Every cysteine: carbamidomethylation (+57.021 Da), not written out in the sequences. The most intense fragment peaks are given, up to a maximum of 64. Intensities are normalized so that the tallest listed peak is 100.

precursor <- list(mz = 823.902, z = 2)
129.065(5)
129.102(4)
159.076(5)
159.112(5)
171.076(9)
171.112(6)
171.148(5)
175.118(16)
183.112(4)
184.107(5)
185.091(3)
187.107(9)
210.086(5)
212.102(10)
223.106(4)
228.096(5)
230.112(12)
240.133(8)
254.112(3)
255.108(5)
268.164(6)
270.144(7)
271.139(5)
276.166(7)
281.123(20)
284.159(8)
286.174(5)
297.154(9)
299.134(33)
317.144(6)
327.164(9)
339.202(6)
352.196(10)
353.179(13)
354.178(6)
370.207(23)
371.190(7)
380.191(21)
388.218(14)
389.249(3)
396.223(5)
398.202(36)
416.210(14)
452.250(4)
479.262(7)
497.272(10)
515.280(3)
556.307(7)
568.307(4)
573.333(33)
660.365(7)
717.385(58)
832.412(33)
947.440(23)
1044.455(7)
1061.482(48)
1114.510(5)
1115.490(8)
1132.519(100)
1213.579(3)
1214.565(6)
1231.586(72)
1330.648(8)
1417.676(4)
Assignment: AGTSVVANDDGSPSLTR (prob. 0.99)
Calculated monoisotopic mass: 1645.7907 Da; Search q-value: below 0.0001; Protein: Aspartate/glutamate/uridylate kinase domain-containing protein (PTTT1_LOCUS31643, A0A8J9SZJ0); Protein positions: 33-49; Organism: Phaeodactylum tricornutum; Residues whose order the peaks leave open: A1-G2, P13-S14
Peaks accounted for: y11 = 1132.519; y12 = 1231.586; y7 = 717.385; y10 = 1061.482; b5-H2O = 398.202; y8 = 832.412; y5 = 573.333; b4-H2O = 299.134; y9 = 947.440; y1 = 175.118; a5 = 388.218; b5 = 416.210; b3 = 230.112; b6-H2O = 497.272; b3-H2O = 212.102; internal-SV = 187.107; y13 = 1330.648; y11-NH3 = 1115.490; y5-NH3 = 556.307; y2 = 276.166; y10-NH3 = 1044.455; y6 = 660.365; y12-NH3 = 1214.565; internal-SVV-H2O = 268.164; b4 = 317.144; internal-VA = 171.112; b2 = 129.065; internal-SVV = 286.174; y11-H2O = 1114.510; internal-GT = 159.076; internal-SV-CO = 159.112; b7-H2O = 568.307; y14 = 1417.676; internal-SP = 185.091; y12-H2O = 1213.579; b6 = 515.280; y3 = 389.249

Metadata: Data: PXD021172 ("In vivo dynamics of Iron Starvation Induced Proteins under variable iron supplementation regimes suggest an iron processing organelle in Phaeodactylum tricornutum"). The specimen is from Phaeodactylum tricornutum. The sample: material: cells. The digestion used trypsin. Instrument used: Q Exactive Plus.